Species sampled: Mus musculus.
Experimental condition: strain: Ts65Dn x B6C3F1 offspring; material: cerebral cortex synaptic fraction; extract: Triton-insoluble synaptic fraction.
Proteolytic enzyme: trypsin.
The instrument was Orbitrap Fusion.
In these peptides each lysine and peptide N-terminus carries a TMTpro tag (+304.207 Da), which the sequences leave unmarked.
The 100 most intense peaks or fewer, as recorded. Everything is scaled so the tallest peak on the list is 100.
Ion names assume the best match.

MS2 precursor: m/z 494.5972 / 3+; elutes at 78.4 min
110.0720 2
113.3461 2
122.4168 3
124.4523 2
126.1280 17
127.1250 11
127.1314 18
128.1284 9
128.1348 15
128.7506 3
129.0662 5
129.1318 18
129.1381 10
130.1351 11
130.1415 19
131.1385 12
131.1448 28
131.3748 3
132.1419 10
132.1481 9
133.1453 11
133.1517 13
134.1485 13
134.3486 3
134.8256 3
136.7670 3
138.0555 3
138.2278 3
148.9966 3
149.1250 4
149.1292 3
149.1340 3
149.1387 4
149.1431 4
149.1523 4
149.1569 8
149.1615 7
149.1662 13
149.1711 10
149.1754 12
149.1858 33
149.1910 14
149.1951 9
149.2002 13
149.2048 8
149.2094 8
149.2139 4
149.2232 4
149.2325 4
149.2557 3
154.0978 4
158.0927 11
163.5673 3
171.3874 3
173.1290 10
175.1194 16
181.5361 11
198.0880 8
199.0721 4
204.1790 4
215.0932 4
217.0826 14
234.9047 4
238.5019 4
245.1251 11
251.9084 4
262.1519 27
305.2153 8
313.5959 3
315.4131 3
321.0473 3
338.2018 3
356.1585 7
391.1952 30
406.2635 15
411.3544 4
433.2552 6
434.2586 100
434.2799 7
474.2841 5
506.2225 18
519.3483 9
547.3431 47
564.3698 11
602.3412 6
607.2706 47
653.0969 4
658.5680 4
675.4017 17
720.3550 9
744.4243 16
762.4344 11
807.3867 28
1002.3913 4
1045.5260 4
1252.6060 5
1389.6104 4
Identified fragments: 126.1280 tag reporter; 127.1250 tag reporter; 127.1314 tag reporter; 128.1284 tag reporter; 128.1348 tag reporter; 129.1318 tag reporter; 129.1381 tag reporter; 130.1351 tag reporter; 130.1415 tag reporter; 131.1385 tag reporter; 131.1448 tag reporter; 132.1419 tag reporter; 132.1481 tag reporter; 133.1453 tag reporter; 133.1517 tag reporter; 134.1485 tag reporter; 158.0927 y(1)-17; 175.1194 y(1); 199.0721 internal TD-18; 217.0826 internal TD; 245.1251 y(2)-17; 262.1519 y(2); 305.2153 whole tag; 391.1952 y(3); 406.2635 a(1); 434.2586 b(1); 506.2225 y(4); 519.3483 a(2); 547.3431 b(2); 607.2706 y(5); 675.4017 b(3); 720.3550 y(6); 744.4243 b(4)-18; 762.4344 b(4); 807.3867 y(7)
Top candidate: EIQSITDESR (0.99)
Theoretical neutral mass: 1480.7694 Da
Intensity explained: 65%
Bond coverage: 9 of 9
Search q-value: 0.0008
Protein match: Solute carrier family 12 member 5 (Slc12a5, Q91V14)
Position in protein: 952-961
Taxon: Mus musculus
Neutral mass: 1480.770 Da